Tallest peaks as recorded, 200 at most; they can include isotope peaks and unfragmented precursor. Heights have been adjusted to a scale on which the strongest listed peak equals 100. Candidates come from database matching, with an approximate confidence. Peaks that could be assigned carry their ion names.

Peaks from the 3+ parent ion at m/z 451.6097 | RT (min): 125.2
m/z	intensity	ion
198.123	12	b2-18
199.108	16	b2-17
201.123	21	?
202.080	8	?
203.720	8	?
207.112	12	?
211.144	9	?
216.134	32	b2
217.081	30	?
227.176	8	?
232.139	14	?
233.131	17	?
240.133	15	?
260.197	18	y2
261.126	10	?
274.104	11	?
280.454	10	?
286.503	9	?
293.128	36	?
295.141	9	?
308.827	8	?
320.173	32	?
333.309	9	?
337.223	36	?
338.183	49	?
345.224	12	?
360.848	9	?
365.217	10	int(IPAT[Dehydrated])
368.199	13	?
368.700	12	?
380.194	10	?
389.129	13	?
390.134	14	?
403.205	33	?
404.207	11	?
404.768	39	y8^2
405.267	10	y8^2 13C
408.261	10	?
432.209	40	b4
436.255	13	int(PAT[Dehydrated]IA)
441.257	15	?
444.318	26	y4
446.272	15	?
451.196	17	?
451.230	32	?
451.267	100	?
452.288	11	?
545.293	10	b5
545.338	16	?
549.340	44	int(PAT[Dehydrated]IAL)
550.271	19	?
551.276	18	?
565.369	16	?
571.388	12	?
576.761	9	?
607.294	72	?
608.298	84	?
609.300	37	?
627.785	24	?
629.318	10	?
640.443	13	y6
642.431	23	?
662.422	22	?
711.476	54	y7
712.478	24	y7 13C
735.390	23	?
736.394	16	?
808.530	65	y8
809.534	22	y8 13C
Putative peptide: SKTDIPAT[Dehydrated]IALLK
Confidence: fairly confident, 85%
Other possibilities: none of these, doubtful, 15%
PTMs: dehydration on T8; Molecular formula: C62H109N15O18; Calculated monoisotopic mass: 1351.8075 Da; Error: -0.2 ppm; Matched intensity: 29%; Observed mass: 1351.807 Da; Order taken from the database: S1-K2, T3-D4, T8-I9, A10-L11, L12-K13

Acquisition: The biological source of the sample is Chlorobaculum tepidum TLS. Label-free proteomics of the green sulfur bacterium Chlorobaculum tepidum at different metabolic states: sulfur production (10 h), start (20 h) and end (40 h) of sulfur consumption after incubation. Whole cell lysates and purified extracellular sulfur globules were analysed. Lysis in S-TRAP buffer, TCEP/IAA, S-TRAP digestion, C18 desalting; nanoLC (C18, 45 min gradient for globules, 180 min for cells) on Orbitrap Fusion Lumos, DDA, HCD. Protease for the digest: trypsin. Peptides were fragmented with HCD.